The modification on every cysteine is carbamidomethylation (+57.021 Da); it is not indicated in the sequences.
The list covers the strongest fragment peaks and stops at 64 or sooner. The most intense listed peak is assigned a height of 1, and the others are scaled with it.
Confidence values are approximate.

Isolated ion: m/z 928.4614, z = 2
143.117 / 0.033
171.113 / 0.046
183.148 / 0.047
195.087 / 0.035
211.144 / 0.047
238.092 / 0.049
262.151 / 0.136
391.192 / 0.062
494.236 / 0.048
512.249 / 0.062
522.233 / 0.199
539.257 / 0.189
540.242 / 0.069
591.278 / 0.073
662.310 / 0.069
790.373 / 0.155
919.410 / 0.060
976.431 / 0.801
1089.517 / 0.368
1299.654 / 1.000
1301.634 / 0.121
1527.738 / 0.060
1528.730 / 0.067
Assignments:
262.151 → y2 +SR
391.192 → y3 +E
591.278 → y5 +AE
662.310 → y6 +A
790.373 → y7 +Q
919.410 → y8 +E
976.431 → y9 +G
1089.517 → y10 +L
1299.654 → y12 +PL
1527.738 → y15 +GGN
171.113 → b2 +GL
539.257 → b7-H2O
540.242 → b7-NH3
143.117 → a2
183.148 → internal-PL-CO
211.144 → internal-PL
1528.730 → y15 isotope
Proposed sequence: GLGTGGNPLLGEQAAEESR - 99%
Molecular formula: C76H126N24O30
Precursor error: +0.6 ppm
Backbone bonds with an ion: 11 of 18
Precursor neutral mass: 1854.908 Da
Order not shown by the fragments: G1-L2, G3-T4, G5-N7, P8-L9, A15-E16, S18-R19

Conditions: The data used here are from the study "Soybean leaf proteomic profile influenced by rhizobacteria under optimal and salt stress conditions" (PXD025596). In terms of species, the sample is from Glycine max. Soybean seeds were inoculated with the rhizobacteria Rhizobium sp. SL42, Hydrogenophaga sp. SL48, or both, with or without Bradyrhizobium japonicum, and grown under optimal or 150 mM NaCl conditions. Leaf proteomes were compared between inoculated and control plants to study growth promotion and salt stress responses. Experimental condition: material: leaf; setting: growth chamber, vermiculite; time: 28 days after planting. Digestion of the proteins employed trypsin. Spectrometer: Q Exactive HF.